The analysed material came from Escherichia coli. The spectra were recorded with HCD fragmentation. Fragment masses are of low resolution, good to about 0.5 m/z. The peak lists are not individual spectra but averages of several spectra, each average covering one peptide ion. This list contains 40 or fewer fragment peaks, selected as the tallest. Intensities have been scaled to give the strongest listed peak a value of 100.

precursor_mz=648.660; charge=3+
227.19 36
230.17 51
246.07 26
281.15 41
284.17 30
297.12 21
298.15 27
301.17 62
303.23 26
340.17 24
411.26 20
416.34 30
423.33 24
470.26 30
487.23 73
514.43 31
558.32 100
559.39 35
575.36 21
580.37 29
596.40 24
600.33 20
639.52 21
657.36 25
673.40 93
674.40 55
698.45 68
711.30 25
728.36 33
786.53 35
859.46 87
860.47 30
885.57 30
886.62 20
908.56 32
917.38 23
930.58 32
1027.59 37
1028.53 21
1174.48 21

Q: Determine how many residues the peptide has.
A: Peptide length = 18 residues.

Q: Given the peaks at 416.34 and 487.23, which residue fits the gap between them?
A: Gap 70.89: alanine (A), residue mass 71.04.

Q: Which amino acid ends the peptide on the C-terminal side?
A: Arginine (R).

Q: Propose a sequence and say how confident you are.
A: LLNTTAGMDPAWDAAIQR
Assignment confidence: 0.99

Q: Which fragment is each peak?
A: 227.19 [b2+], 303.23 [y2+], 416.34 [y3+], 470.26 [y4-NH3+], 487.23 [y4+], 514.43 [y9++], 558.32 [y5+], 559.39 [y5+ isotope], 596.40 [b6-H2O+], 673.40 [y6+], 859.46 [y7+], 860.47 [y7+ isotope], 885.57 [b17++], 917.38 [b9+], 930.58 [y8+], 1027.59 [y9+], 1028.53 [y9+ isotope]